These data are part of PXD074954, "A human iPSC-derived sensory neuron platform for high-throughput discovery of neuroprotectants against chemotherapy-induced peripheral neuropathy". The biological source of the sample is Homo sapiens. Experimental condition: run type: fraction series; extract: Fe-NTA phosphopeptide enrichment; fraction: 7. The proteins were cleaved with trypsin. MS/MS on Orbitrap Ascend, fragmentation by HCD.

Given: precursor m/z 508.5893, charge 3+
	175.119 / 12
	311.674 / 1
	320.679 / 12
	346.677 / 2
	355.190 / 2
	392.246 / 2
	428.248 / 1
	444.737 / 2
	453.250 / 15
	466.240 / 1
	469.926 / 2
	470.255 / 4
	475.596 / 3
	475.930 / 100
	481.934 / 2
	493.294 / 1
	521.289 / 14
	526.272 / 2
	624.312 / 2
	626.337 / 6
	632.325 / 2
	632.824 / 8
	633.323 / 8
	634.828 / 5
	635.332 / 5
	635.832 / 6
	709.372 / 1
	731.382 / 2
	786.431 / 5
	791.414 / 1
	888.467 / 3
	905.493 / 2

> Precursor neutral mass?
Taking the proton mass 1.00728 off the m/z and then multiplying by 3 gives 1522.746 Da.

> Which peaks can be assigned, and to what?
175.119 [y1 +R] | 320.679 [y5++] | 392.246 [b1 +[+304.2071]-S] | 521.289 [b2 +E] | 526.272 [y4-NH3] | 311.674 [y5-H2O++] | 709.372 [y6-H3PO4] | 355.190 [y6-H3PO4++] | 905.493 [y8-H3PO4] | 453.250 [y8-H3PO4++] | 786.431 [b5-H3PO4] | 626.337 [b9-H3PO4++] | 493.294 [a2] | 475.930 [prec-H3PO4+++] | 466.240 [internal PPRD]

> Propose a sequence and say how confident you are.
[+304.2071]-SEPVS[+79.9663]PPRDR (secure, 99%)

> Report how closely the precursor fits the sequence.
The m/z calculates to 508.5895, so the error is -0.3 ppm.

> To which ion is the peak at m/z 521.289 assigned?
The ion b2 gives the peak at m/z 521.289; it corresponds to the first 2 residues (SE), charge 1+.

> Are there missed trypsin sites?
Cleavage was missed after R8, for a total of 1.